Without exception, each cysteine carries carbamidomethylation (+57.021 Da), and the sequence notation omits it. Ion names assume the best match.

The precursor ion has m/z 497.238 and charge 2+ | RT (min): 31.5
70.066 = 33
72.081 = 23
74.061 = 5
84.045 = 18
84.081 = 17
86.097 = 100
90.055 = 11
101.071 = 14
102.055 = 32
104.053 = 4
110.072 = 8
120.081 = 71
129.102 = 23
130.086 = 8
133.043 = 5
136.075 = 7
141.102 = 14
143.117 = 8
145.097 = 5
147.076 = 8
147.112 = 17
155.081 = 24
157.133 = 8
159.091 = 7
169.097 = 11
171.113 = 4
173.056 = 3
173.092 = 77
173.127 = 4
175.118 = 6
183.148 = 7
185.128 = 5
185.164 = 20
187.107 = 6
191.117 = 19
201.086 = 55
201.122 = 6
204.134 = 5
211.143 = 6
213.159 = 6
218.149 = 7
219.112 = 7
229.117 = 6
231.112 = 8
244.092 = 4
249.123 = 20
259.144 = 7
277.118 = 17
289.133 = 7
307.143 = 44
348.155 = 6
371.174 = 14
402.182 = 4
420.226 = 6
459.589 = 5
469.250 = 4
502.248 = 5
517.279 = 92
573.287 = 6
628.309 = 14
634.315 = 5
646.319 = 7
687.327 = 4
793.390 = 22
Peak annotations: 86.10 immonium L/I; 517.28 y4; 173.09 a2; 120.08 immonium F; 201.09 b2; 307.14 y2; 70.07 immonium P; 102.06 immonium E; 129.10 y1-H2O; 793.39 y6; 249.12 internal-EF-CO; 84.05 immonium E-H2O; 147.11 y1; 277.12 internal-EF; 84.08 immonium K-NH3; 371.17 internal-PLC; 628.31 y5-H2O; 130.09 y1-NH3; 289.13 y2-H2O; 183.15 internal-PL-CO; 646.32 y5; 259.14 y4 2+; 211.14 internal-PL; 348.16 b3; 420.23 y3; 133.04 immonium C(cam); 687.33 b6
Ranking: {"AEFEPLCK": "almost certain"}
Modifications: only the fixed ones
Molecular formula: C44H68N10O14S
Monoisotopic mass: 992.4637 Da
Explained intensity: 71%
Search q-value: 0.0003
Species: Toxoplasma gondii
Residues the ladder does not order: A1-E2

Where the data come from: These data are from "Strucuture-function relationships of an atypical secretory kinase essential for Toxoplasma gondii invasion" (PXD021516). Sample from Toxoplasma gondii GT1. The proteins underwent trypsin digestion. The mass spectrometer was Q Exactive Plus.